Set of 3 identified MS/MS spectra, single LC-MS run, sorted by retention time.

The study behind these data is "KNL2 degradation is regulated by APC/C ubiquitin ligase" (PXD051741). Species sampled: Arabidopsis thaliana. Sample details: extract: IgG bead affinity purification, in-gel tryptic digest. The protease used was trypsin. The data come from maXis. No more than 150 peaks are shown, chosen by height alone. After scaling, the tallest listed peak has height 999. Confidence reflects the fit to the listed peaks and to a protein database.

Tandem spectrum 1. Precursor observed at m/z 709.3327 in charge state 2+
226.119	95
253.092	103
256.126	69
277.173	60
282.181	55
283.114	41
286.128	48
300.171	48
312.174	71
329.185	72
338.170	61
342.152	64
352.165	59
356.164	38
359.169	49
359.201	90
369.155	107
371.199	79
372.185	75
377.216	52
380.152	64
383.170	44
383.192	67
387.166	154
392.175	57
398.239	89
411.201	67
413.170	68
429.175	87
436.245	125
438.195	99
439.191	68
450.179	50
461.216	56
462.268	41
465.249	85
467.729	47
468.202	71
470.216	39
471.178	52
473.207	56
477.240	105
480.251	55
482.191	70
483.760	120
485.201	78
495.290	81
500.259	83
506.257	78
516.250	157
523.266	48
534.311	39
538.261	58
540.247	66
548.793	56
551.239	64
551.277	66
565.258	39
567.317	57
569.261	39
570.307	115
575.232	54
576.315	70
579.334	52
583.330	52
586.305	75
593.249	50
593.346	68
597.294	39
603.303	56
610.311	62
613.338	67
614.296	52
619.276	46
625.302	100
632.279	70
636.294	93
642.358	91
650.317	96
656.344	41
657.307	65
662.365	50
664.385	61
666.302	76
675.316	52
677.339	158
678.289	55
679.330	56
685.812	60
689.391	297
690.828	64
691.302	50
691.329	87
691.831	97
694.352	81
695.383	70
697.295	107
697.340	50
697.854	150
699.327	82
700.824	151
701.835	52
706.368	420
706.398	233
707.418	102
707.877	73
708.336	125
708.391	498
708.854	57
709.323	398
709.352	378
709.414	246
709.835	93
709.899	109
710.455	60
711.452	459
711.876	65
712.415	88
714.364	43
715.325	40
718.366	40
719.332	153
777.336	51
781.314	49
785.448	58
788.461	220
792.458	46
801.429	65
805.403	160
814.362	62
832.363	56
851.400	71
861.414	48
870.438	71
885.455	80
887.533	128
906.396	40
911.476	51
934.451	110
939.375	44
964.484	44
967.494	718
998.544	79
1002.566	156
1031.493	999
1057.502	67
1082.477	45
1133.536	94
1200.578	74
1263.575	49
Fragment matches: 677.339 -> y_5, 805.403 -> y_6, 934.451 -> y_7, 467.729 -> y_7++, 1031.493 -> y_8, 516.250 -> y_8++, 1263.575 -> y_10, 387.166 -> b_4, 500.259 -> y_4-CH4SO, 613.338 -> y_5-CH4SO, 870.438 -> y_7-CH4SO, 967.494 -> y_8-CH4SO, 369.155 -> b_4-H2O, 700.824 -> prec-NH3++
Proposed sequence: GPMTPEQLNM(ox)QR
Estimated probability: 0.90
Error: +1.3 ppm | Cleavages seen: 5 of 11 | Order not shown by the fragments: G1-P2, M3-T4, L8-R12

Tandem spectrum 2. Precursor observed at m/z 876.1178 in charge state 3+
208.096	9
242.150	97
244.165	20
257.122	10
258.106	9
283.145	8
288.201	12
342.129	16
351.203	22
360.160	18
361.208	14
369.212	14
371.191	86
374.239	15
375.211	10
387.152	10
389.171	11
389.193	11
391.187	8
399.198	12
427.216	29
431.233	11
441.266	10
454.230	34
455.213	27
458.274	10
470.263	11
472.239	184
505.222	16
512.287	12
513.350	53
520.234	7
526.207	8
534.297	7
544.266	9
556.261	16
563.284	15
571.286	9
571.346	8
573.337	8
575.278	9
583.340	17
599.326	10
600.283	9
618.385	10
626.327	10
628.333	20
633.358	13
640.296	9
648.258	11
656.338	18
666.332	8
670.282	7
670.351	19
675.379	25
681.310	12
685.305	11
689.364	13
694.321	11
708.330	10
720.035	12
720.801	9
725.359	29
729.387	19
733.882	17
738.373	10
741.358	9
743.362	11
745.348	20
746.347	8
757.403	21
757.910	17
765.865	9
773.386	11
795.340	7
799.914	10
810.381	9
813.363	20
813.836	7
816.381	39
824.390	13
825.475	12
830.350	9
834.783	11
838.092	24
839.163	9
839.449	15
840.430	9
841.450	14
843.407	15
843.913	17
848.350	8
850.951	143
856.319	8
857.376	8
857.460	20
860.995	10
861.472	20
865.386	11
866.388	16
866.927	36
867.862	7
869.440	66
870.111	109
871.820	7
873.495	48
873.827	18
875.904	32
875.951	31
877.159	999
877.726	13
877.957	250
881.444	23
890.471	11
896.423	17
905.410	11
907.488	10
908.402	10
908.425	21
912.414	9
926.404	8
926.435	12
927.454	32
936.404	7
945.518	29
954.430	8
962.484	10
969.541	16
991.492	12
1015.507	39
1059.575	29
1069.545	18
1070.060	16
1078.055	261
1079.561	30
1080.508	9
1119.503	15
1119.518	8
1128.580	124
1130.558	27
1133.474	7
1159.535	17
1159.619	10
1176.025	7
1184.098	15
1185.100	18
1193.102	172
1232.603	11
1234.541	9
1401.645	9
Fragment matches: 399.198 -> y_3, 512.287 -> y_4, 825.475 -> y_7, 850.951 -> y_16++, 907.488 -> y_17++, 1078.055 -> y_20++, 1128.580 -> y_21++, 1193.102 -> y_22++, 242.150 -> b_2, 371.191 -> b_3, 472.239 -> b_4, 813.363 -> b_7, 926.435 -> b_8, 729.387 -> y_14-NH3++, 1069.545 -> y_20-NH3++, 1184.098 -> y_22-H2O++, 454.230 -> b_4-H2O, 455.213 -> b_4-NH3, 908.425 -> b_8-H2O, 870.111 -> prec-H2O+++, 258.106 -> int(QE), 342.129 -> int(PDE), 681.310 -> int(PDEIPE)
Proposed sequence: LQETPDEIPEGGTPHTVSLLLHDK
Estimated probability: 0.90
Error: +1.1 ppm | Cleavages seen: 8 of 23 | Order not shown by the fragments: L1-Q2, P5-E7, P9-V17, S18-L20, H22-K24

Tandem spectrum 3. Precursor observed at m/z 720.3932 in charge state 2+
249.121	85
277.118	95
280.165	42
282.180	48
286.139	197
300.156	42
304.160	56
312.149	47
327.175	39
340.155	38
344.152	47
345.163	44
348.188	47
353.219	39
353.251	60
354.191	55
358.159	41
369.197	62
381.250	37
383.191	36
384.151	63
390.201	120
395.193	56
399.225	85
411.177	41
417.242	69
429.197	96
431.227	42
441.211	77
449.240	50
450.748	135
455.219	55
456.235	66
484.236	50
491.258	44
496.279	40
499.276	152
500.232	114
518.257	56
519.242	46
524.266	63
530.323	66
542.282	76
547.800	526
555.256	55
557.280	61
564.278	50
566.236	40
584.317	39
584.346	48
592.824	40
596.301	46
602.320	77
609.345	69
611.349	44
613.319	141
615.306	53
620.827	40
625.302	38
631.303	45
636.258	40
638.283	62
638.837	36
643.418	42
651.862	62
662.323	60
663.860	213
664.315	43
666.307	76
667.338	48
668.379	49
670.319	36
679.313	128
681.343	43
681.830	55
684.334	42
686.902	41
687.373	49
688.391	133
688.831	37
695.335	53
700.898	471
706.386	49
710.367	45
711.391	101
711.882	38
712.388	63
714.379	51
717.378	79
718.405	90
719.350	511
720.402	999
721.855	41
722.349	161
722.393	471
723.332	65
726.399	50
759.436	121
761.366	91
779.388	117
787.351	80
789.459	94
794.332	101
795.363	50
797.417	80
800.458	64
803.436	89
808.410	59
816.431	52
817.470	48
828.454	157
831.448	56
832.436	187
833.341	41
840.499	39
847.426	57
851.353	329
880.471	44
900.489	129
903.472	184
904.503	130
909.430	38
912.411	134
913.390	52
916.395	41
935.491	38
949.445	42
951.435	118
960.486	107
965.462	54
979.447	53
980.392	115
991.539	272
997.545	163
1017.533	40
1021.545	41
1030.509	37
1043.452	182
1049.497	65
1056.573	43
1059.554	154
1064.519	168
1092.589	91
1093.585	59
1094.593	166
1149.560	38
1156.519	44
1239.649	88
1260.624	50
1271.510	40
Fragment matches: 304.160 -> y_2, 417.242 -> y_3, 530.323 -> y_4, 643.418 -> y_5, 817.470 -> y_7, 904.503 -> y_8, 991.539 -> y_9, 496.279 -> y_9++, 1092.589 -> y_10, 1239.649 -> y_11, 348.188 -> b_3, 449.240 -> b_4, 399.225 -> y_3-H2O, 800.458 -> y_7-NH3, 431.227 -> b_4-H2O, 518.257 -> b_5-H2O, 711.391 -> prec-H2O++, 711.882 -> prec-NH3++, 712.388 -> prec-NH3++ isotope, 1093.585 -> y_10 isotope
Proposed sequence: SLFTSSSSILLER
Estimated probability: 0.90
Error: +3.5 ppm | Cleavages seen: 9 of 12 | Order not shown by the fragments: S1-L2, E12-R13
Further peaks fit a co-eluting peptide: IPAVVEYVLSGHR (2+), giving 282.180 -> b_3, 369.197 -> y_3, 668.379 -> y_6, 960.486 -> y_8, 1059.554 -> y_9